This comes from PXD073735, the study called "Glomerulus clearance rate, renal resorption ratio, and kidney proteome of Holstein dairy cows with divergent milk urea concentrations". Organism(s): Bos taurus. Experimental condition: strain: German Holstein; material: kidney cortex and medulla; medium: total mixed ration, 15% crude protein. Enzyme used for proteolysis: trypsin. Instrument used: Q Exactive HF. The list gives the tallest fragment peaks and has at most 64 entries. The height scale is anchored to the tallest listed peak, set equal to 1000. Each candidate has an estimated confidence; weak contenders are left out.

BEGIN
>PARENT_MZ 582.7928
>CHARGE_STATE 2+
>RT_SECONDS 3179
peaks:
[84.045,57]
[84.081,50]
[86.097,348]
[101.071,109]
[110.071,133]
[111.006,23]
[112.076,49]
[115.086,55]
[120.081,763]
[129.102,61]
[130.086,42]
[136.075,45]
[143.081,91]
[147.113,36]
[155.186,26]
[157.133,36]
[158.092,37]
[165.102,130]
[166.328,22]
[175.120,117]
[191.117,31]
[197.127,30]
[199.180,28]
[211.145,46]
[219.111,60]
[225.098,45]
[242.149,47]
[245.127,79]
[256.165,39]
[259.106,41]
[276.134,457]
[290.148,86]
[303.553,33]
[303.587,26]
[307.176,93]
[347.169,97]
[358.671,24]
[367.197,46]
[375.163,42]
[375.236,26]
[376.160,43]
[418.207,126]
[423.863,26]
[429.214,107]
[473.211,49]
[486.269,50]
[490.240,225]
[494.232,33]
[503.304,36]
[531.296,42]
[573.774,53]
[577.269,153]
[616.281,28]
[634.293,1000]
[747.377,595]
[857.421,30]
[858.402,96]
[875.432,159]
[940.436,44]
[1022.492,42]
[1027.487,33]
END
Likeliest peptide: KEM[+15.9949]QTLQDR (confidence 0.55); alternatively something unlisted (confidence 0.45)
Observed mass: 1163.571 Da
Peaks accounted for: y1+ at 175.120, y2+ at 290.148, y3+ at 418.207, y4+ at 531.296, b5+ at 634.293, b6+ at 747.377, b7+ at 875.432, y1-NH3+ at 158.092, b5-H2O+ at 616.281, b7-H2O+ at 857.421, b7-NH3+ at 858.402, b7-H2O++ at 429.214, M[+15.9949]QTL internal at 490.240, E-H2O immonium at 84.045, K-NH3 immonium at 84.081, L/I immonium at 86.097, Q immonium at 101.071